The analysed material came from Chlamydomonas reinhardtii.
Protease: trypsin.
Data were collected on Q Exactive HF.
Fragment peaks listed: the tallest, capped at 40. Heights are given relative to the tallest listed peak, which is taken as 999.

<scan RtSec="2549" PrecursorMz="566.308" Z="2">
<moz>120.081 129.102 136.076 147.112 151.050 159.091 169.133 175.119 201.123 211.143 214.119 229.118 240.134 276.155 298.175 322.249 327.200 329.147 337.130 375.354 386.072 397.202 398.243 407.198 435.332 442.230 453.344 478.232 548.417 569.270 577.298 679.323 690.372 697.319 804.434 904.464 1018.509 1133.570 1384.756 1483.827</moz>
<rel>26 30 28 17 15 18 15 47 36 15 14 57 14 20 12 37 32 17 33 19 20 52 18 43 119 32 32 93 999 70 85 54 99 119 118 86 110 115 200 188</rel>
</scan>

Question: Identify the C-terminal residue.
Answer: K (lysine).

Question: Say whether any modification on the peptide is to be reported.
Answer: Nope.

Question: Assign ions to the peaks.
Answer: 129.102 -> y1-H2O | 147.112 -> y1 | 201.123 -> a2 | 229.118 -> b2 | 276.155 -> y2 | 327.200 -> int VNL | 329.147 -> int DVN | 407.198 -> y3 | 442.230 -> b4 | 478.232 -> y4 | 577.298 -> y5 | 690.372 -> y6 | 804.434 -> y7 | 1018.509 -> y9

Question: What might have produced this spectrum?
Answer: LDVNLVAMEK
Match confidence: secure
Runners-up: none in contention

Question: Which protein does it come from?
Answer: Coatomer subunit gamma (CHLRE_06g310750v5, A0A2K3DRN1), residues 564 to 573.